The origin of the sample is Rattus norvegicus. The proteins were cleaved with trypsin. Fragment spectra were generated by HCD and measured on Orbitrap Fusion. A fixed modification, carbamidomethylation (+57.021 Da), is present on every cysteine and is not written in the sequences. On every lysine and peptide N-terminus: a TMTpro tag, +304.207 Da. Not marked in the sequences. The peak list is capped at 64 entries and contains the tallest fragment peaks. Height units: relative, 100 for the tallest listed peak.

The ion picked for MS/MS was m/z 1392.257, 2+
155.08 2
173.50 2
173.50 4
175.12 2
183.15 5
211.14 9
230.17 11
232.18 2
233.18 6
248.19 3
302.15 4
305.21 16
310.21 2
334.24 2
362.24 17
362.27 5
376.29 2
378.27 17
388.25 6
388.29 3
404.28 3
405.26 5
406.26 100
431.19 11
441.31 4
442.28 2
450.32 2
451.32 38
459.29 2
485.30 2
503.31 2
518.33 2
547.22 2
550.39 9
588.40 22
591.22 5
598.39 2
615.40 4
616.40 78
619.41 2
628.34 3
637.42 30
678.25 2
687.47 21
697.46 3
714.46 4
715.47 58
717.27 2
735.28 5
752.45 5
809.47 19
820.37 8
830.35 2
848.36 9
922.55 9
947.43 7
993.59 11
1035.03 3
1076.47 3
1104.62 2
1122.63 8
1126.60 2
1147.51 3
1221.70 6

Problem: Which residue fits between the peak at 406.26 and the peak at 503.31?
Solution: Taking the difference yields 97.05, in agreement with proline (P), residue mass 97.05.

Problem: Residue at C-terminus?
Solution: The residue is lysine (K).

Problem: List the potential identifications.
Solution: TPLVPGFECSGIVEALGDSVK (secure)

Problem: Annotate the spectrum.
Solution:
451.32	y1+
550.39	y2+
637.42	y3+
752.45	y4+
809.47	y5+
922.55	y6+
993.59	y7+
1122.63	y8+
1221.70	y9+
1035.03	y17++
406.26	b1+
503.31	b2+
616.40	b3+
715.47	b4+
619.41	y3-H2O+
1104.62	y8-H2O+
485.30	b2-H2O+
598.39	b3-H2O+
697.46	b4-H2O+
378.27	a1+
588.40	a3+
687.47	a4+
155.08	PG internal
183.15	PL-CO internal
211.14	PL internal
302.15	PGF internal
310.21	PLV internal
431.19	PGFE internal
591.22	PGFEC internal
678.25	PGFECS internal
305.21	intact tag

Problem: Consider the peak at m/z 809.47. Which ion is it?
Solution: Peak at m/z 809.47, assigned y5+: the last 5 residues (GDSVK), charge 1+.

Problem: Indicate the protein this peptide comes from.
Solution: Vesicle amine transport 1-like (Vat1l, M0R3N4), residues 96 to 116.

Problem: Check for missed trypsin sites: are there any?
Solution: Zero missed sites.

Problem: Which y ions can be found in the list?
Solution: y1, y2, y3, y4, y5, y6, y7, y8, y9 and y17.